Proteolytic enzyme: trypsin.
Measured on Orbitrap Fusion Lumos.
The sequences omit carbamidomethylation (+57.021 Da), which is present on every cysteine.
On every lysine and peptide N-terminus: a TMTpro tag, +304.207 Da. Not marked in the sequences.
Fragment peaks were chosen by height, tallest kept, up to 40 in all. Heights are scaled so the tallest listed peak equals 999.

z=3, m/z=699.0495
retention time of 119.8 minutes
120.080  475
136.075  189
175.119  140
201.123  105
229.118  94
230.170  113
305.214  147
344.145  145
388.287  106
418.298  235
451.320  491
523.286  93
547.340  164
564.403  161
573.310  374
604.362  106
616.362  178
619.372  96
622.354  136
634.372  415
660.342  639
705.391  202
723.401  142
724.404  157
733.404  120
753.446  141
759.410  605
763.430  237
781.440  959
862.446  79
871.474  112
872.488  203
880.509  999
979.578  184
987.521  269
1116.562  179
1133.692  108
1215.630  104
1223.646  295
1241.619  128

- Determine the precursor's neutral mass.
  That works out to 2094.127 Da: (m/z − 1.00728) × 3.

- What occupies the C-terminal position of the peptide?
  It is arginine (R).

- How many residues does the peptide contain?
  Number of residues: 16.

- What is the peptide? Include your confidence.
  * IESFVVEDIVSGVQNR - 0.99

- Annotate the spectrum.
  imm(F): 120.08
y1: 175.12
int(VE-CO): 201.12
int(VE): 229.12
tag ion: 305.21
int(VED): 344.15
b1: 418.30
b2: 547.34
y5: 573.31
b3-H2O: 616.36
b3: 634.37
y6: 660.34
a4: 753.45
y7: 759.41
b4-H2O: 763.43
b4: 781.44
y8: 872.49
b5: 880.51
b6: 979.58
y9: 987.52
y10: 1116.56
y11: 1215.63
b8: 1223.65